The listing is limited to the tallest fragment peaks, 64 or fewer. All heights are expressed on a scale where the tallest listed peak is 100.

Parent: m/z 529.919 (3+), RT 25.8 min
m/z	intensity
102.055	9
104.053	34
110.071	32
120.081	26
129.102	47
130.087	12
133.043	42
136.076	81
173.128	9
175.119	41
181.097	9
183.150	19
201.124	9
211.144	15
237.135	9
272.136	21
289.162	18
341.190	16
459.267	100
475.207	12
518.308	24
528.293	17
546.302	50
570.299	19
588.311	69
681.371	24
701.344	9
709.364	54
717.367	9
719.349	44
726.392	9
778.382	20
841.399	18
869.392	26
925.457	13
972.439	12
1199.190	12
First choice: ERFLYC[Carbamidomethyl]MEGINR
Estimated confidence: confident, 99%
Competing matches: n/a
Formula: C68H106N20O20S2 | Share of listed intensity explained: 73% | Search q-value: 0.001 | From protein: Ribulose bisphosphate carboxylase large chain (rbcL, Q9TK52) | Residues: 220-231 | Protein's organism: Phaeodactylum tricornutum | Measured neutral mass: 1586.735 Da
Peaks accounted for: 459.267 y4, 136.076 Imm-Y, 588.311 y5, 709.364 b5, 546.302 b4, 719.349 y6, 133.043 Imm-C(cam), 175.119 y1, 104.053 Imm-M, 869.392 b6, 120.081 Imm-F, 681.371 a5, 518.308 a4, 272.136 y2-17, 570.299 y5-18, 841.399 a6, 289.162 y2, 528.293 b4-18, 701.344 y6-18, 102.055 a1

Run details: Organism of origin: Phaeodactylum tricornutum CCAP 1055/1. Experimental condition: strain: CCAP 1055/1; material: cells, soluble lysate fraction; extract: anti-Rubisco co-immunoprecipitation. Proteins were cut into peptides with trypsin. Peptides were fragmented with HCD and the spectra were recorded on Q Exactive.